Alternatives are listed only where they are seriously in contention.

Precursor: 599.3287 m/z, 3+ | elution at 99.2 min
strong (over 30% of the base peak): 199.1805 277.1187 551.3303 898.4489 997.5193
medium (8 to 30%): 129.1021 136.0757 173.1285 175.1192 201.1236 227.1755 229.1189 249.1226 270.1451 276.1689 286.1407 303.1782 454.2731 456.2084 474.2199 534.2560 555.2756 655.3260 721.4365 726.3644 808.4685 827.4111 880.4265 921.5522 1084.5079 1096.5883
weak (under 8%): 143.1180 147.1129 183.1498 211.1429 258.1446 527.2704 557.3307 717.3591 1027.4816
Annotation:
173.1285,internal IS-CO
175.1192,y_1
199.1805,a_2
201.1236,internal IS
227.1755,b_2
229.1189,internal ID
286.1407,internal DAV
303.1782,y_2
527.2704,y_4
655.3260,y_5
726.3644,y_6
827.4111,y_7
898.4489,y_8
997.5193,y_9
1096.5883,y_10
Peptide candidates: {"IISSIDAVVATAQSHQR": "confident, 99%"}
Mods: none
Formula: C76H130N24O26
Monoisotopic mass: 1794.9588 Da
Precursor mass error: +3.0 ppm
Bonds covered: 10 of 16
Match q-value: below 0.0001
Protein: ATP-dependent 6-phosphofructokinase 1 (pfk-1.1, Q9TZL8)
Protein positions: 215-231
Precursor neutral mass: 1794.964 Da

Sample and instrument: This one is from Caenorhabditis elegans. Digested with trypsin. Peptides were fragmented with HCD and the spectra were recorded on Q Exactive HF.